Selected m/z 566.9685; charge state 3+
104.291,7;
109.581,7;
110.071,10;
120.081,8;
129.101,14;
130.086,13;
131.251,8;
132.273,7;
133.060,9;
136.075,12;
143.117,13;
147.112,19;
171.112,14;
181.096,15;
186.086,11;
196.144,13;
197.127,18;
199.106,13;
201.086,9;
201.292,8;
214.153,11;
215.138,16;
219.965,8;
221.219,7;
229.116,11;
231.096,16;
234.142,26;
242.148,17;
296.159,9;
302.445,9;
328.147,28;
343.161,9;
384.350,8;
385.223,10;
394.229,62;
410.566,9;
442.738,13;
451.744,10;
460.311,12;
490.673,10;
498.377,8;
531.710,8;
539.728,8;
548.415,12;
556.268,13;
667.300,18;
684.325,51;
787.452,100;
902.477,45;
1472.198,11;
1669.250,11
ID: QIAENAGLDPTEILSK
Posterior probability: 99%
Other contenders: nothing close
Modified residues: none
Monoisotopic mass: 1697.8836 Da
Bonds covered: 8 of 15
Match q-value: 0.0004
Protein: T-complex protein 1 subunit theta (bma-cct-8, A0A0J9Y538)
Location: 451-466
Organism: Brugia malayi
Precursor neutral mass: 1697.884 Da
Order not fixed by the main ion series: Q1-I2, A3-N5, A6-G7, P10-E12
Fragment assignments:
| m/z | ion |
|---|---|
| 147.112 | y1 |
| 234.142 | y2 |
| 460.311 | y4 |
| 787.452 | y7 |
| 394.229 | y7 2+ |
| 902.477 | y8 |
| 451.744 | y8 2+ |
| 242.148 | b2 |
| 556.268 | b5 |
| 684.325 | b7 |
| 129.101 | y1-H2O |
| 130.086 | y1-NH3 |
| 385.223 | y7-H2O 2+ |
| 442.738 | y8-H2O 2+ |
| 296.159 | b3-NH3 |
| 667.300 | b7-NH3 |
| 214.153 | a2 |
| 143.117 | internal GL-CO |
| 171.112 | internal GL |
| 181.096 | internal PT-H2O |
| 186.086 | internal NA |
| 199.106 | internal PT |
| 201.086 | internal AE |
| 229.116 | internal LD |
| 231.096 | internal TE |
| 328.147 | internal PTE |

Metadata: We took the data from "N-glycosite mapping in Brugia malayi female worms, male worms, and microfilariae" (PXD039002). The biological source of the sample is Brugia malayi. Sample details: material: whole worms; time: adult female; treatment: PNGase F deglycosylation in 18O water; extract: total tryptic peptides (no enrichment). Proteins were digested with trypsin. The fragmentation method was HCD, and the measurements were made on Q Exactive.